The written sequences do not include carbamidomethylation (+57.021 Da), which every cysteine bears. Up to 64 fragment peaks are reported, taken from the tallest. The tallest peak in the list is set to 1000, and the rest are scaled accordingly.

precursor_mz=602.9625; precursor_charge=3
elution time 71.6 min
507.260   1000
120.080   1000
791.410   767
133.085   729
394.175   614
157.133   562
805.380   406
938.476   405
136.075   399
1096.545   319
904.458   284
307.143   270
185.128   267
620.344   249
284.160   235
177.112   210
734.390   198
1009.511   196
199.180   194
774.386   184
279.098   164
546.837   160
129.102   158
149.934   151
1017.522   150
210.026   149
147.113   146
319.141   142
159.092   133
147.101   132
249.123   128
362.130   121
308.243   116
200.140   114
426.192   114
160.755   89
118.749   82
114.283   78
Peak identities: 120.080 = immonium F, 129.102 = y1-18, 136.075 = immonium Y, 147.113 = y1, 157.133 = a2, 185.128 = b2, 249.123 = int. TF, 279.098 = int. YD, 307.143 = y2, 319.141 = int. FGN, 394.175 = y3, 507.260 = y4, 620.344 = y5, 734.390 = y6, 774.386 = y7-17, 791.410 = y7, 938.476 = y8, 1009.511 = y9, 1096.545 = y10
Peptide matches:
1. ALYDTFSAFGNILSCK (prob. 99%)
Calculated mass: 1805.8658 Da
Precursor mass error: -0.1 ppm
Matched intensity: 66%
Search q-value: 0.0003
Precursor neutral mass: 1805.866 Da

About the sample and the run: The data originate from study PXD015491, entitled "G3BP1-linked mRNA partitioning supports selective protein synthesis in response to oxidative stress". Organism: Homo sapiens. Sample details: strain: PC-3; material: cells; extract: streptavidin pull-down of APEX-biotinylated proteins; silac mix: light empty-vector APEX control and heavy APEX-G3BP1. Digestion protease: trypsin. Fragmentation by HCD; spectra measured on Orbitrap Fusion Lumos.